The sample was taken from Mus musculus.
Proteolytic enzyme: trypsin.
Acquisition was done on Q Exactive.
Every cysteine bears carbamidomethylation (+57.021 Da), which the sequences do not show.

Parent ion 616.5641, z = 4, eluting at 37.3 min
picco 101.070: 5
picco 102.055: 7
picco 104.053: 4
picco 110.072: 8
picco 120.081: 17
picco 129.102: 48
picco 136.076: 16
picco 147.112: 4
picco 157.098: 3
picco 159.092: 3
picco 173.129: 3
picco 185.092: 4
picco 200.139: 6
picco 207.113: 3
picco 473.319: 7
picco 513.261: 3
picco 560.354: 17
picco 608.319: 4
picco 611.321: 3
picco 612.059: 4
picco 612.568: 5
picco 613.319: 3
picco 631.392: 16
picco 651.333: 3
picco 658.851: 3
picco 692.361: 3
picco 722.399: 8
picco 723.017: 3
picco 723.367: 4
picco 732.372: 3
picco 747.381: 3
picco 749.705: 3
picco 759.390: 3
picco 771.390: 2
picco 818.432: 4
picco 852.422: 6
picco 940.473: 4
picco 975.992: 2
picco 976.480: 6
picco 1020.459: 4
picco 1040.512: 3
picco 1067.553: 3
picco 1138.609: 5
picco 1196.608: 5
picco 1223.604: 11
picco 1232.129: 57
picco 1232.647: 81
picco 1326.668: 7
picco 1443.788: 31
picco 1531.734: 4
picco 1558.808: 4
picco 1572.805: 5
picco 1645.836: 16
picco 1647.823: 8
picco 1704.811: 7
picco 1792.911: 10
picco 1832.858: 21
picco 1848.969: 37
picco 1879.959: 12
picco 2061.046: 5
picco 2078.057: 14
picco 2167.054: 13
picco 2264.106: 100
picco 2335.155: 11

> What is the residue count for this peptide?
23 residues.

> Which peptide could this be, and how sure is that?
KAPSEASFSDVRLEEGEASGLRK
Conf.: 0.90

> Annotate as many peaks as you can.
{"102.055": "E immonium", "120.081": "F immonium", "129.102": "y1-H2O", "147.112": "y1", "157.098": "int. PS-CO", "185.092": "int. PS", "200.139": "b2", "473.319": "y4", "513.261": "b5", "560.354": "y5", "612.059": "precursor-H2O(4+)", "631.392": "y6", "722.399": "y13(2+)", "723.017": "y20(3+)", "759.390": "b14(2+)", "771.390": "y14-NH3(2+)", "852.422": "b16(2+)", "940.473": "y17(2+)", "975.992": "y18(2+)", "1020.459": "b10", "1040.512": "y19(2+)", "1232.129": "precursor(2+)", "1443.788": "y13", "1558.808": "y14", "1645.836": "y15", "1792.911": "y16", "1832.858": "b17", "1879.959": "y17", "2167.054": "y20", "2264.106": "y21", "2335.155": "y22"}

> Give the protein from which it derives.
Conserved oligomeric Golgi complex subunit 3 (Cog3, Q8CI04), residues 500 to 522.